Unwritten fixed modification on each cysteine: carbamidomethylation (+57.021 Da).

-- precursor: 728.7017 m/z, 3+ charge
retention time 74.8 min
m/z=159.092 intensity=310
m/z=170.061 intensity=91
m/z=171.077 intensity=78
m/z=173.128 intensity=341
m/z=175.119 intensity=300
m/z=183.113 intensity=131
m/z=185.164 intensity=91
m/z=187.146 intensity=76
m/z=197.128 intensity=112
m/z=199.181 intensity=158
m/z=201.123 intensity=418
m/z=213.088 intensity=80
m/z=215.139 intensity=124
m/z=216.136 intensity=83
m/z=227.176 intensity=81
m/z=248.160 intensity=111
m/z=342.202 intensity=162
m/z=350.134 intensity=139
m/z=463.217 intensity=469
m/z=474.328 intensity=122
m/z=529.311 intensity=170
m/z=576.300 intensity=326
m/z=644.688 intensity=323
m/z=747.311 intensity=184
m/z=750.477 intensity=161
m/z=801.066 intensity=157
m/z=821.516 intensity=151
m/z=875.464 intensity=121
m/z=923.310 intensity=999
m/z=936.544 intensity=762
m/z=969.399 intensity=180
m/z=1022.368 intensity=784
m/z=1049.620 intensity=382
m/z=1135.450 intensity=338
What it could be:
1. DCSKDSDDVLIDAYLLLTK (confidence 0.90)
PTMs: only the fixed ones | Formula: C94H154N22O35S | Error: +7.5 ppm | Explained intensity: 61% | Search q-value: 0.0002 | Protein: Mitogen-activated protein kinase kinase kinase 4 (MAP3K4, Q9Y6R4) | Residues: 887-905 | Organism: Homo sapiens | Precursor neutral mass: 2183.083 Da
Annotated peaks: y2 at 248.16 | y4 at 474.33 | y6 at 750.48 | y7 at 821.52 | y8 at 936.54 | y9 at 1049.62 | b8 at 923.31 | b9 at 1022.37 | b10 at 1135.45 | LT-CO internal at 187.15 | LT-H2O internal at 197.13 | LI-CO internal at 199.18 | LT internal at 215.14 | SK internal at 216.14 | LI internal at 227.18 | LID internal at 342.20 | DAY internal at 350.13 | IDAY internal at 463.22

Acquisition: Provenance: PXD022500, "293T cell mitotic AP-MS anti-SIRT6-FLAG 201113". The biological material was derived from Homo sapiens. Recorded for this sample: strain: HEK293T; material: cells; treatment: paclitaxel (mitotic arrest); time: mitosis; medium: DMEM with 10% fetal bovine serum; extract: anti-FLAG immunoprecipitation, in-gel digest. For digestion, trypsin was used. For these measurements the instrument was Q Exactive HF and fragmentation was done by HCD.